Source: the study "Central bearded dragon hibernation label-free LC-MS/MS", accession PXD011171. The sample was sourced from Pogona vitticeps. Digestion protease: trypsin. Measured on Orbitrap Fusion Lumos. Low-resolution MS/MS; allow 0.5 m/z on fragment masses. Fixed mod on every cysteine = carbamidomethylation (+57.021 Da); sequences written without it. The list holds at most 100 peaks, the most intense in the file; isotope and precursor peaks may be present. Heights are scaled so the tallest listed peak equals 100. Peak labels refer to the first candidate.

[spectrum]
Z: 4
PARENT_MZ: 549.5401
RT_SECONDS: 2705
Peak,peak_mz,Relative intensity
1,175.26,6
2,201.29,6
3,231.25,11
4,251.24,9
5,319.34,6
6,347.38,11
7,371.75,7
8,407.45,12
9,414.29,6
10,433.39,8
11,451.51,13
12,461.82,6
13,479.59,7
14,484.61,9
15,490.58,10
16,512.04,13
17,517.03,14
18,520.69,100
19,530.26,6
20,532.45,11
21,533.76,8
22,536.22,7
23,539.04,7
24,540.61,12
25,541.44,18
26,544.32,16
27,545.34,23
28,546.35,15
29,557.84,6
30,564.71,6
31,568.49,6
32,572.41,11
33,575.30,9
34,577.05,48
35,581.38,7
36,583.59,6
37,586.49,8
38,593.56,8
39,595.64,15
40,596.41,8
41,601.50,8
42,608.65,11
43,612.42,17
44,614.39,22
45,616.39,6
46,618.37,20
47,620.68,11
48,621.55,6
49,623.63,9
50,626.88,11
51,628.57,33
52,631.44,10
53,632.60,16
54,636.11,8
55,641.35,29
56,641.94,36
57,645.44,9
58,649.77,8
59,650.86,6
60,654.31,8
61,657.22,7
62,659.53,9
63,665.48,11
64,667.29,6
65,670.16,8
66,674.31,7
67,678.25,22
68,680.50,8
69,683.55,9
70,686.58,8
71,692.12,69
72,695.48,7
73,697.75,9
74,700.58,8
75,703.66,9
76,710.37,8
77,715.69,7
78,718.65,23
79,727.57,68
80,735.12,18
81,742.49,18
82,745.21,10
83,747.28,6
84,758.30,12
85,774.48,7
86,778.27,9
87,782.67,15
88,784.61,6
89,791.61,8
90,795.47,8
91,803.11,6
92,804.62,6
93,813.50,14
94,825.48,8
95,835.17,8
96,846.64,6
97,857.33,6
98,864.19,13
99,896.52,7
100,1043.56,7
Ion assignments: 175.26 [y1], 251.24 [b2], 371.75 [b6²⁺], 407.45 [b7²⁺ or y6²⁺], 520.69 [y8²⁺], 545.34 [prec-H2O⁴⁺], 575.30 [y4], 577.05 [y9²⁺], 614.39 [b5], 618.37 [b11-H2O²⁺], 641.35 [y10²⁺], 692.12 [y11²⁺ or b12²⁺], 695.48 [y5-NH3], 727.57 [y12²⁺], 742.49 [b6 or b13²⁺], 791.61 [y13²⁺], 813.50 [y6 or b7], 896.52 [b8-H2O], 1043.56 [b9]
Top candidate: LHTVYQATELPETHRMLR, confident
Mods: none | Error: -0.2 ppm | Share of listed intensity explained: 37% | Backbone bonds with an ion: 8 of 17